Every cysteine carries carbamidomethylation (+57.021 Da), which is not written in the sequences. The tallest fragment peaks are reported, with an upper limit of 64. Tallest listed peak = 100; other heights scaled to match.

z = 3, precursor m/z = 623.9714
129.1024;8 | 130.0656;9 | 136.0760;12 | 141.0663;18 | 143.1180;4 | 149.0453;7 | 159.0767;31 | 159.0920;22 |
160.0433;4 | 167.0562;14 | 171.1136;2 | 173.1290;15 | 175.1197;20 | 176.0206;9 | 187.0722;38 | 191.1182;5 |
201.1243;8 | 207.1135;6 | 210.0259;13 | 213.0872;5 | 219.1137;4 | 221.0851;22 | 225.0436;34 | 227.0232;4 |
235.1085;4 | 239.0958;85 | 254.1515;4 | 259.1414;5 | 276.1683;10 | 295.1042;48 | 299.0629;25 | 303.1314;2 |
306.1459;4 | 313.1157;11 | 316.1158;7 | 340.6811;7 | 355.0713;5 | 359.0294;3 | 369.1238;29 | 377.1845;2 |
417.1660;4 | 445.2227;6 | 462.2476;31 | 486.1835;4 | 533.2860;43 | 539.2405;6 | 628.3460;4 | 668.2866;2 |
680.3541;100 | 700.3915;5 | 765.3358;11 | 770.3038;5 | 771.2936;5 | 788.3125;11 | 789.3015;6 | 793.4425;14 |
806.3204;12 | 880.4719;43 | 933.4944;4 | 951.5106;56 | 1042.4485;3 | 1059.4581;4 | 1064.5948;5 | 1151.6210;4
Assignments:
- y1, 175.12
- y2, 276.17
- y3, 462.25
- y4, 533.29
- y5, 680.35
- y5^2+, 340.68
- y6, 793.44
- y7, 880.47
- y8, 951.51
- y9, 1064.59
- y10, 1151.62
- b2, 187.07
- b3, 316.12
- b4, 417.17
- b8, 806.32
- y2-17, 259.14
- y3-17, 445.22
- y8-18, 933.49
- b5-18, 486.18
- b8-18, 788.31
- b8-17, 789.30
- b11-18, 1059.46
- a2, 159.08
- int(SI-28), 173.13
- int(FA-28), 191.12
- int(SI), 201.12
- int(FA), 219.11
- int(STN), 303.13
- immonium W, 159.09
Peptide call: GEETSTNSIASIFAWTR - 99%
Chemical formula: C81H124N22O29 | Calculated monoisotopic mass: 1868.8905 Da | Precursor mass error: +1.0 ppm | Share of listed intensity explained: 55% | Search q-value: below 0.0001 | Neutral mass: 1868.892 Da | Residues the ladder does not order: G1-E2, S5-N7

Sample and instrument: Digestion was done with trypsin. Instrument: Q Exactive.